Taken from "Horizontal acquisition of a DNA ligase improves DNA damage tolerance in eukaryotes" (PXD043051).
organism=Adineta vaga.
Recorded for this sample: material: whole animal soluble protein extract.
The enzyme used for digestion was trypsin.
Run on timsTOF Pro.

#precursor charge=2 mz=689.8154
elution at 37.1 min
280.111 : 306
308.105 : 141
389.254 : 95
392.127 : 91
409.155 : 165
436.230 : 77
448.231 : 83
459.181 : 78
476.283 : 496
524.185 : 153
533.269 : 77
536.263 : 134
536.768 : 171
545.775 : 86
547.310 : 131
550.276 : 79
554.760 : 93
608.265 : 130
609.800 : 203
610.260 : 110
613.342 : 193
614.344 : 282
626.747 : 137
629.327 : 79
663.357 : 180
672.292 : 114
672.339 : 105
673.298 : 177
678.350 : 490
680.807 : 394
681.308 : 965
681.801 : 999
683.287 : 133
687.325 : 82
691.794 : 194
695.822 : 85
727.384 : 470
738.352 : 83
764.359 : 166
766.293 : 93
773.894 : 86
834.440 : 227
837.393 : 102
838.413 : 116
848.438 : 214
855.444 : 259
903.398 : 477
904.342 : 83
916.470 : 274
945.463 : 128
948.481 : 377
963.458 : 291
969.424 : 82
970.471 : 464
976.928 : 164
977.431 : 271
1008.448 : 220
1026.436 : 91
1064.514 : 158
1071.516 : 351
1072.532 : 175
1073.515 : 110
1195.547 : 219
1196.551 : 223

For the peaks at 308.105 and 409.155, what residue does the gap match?
The peaks are 101.050 apart, matching threonine (T) with residue mass 101.048.

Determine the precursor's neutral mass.
In daltons, 1377.616, from (m/z − 1.00728) × 2.

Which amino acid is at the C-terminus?
Arginine [R].

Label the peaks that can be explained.
389.25 → y3
476.28 → y4
613.34 → y5
727.38 → y6
855.44 → y7
970.47 → y8
1071.52 → y9
536.26 → y9++
609.80 → y10++
308.11 → b2
409.16 → b3
524.19 → b4
766.29 → b6
838.41 → y7-NH3
280.11 → a2
680.81 → precursor-H2O++
681.31 → precursor-NH3++
459.18 → internal-TDQN
536.77 → y9++ iso1

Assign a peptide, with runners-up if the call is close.
C[+57.0215]FTDQNHSTIR (0.99)

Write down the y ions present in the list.
y3, y4, y5, y6, y7, y8, y9 and y10.